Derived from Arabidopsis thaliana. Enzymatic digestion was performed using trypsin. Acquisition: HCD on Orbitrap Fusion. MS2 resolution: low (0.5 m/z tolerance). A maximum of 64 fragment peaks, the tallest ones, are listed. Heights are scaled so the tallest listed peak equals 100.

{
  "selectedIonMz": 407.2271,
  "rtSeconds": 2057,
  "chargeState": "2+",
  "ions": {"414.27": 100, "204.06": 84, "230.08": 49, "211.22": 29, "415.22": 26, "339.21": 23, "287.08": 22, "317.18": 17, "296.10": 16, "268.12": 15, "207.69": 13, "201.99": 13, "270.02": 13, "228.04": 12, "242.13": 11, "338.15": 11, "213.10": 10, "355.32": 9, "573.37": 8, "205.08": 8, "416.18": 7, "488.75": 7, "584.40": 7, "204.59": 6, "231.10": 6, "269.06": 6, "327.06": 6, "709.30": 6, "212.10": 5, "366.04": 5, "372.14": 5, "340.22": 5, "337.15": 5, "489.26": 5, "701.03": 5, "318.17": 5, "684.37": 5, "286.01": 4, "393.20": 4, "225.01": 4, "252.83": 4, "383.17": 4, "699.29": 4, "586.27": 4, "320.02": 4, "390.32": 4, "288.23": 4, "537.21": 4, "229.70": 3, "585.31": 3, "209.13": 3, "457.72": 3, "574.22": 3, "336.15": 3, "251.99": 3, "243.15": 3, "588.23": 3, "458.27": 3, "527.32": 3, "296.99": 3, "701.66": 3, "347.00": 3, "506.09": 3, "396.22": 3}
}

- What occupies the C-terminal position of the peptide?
  That is glycine (G).

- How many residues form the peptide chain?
  Number of residues: 8.

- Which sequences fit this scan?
  NDGIPLKG - 0.99

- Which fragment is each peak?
  201.99 = a2; 204.06 = y2; 207.69 = y4^2; 213.10 = b2-NH3; 230.08 = b2; 270.02 = b3-NH3; 287.08 = b3; 317.18 = y3; 383.17 = b4-NH3; 414.27 = y4; 415.22 = y4 iso1; 527.32 = y5; 584.40 = y6; 585.31 = y6 iso1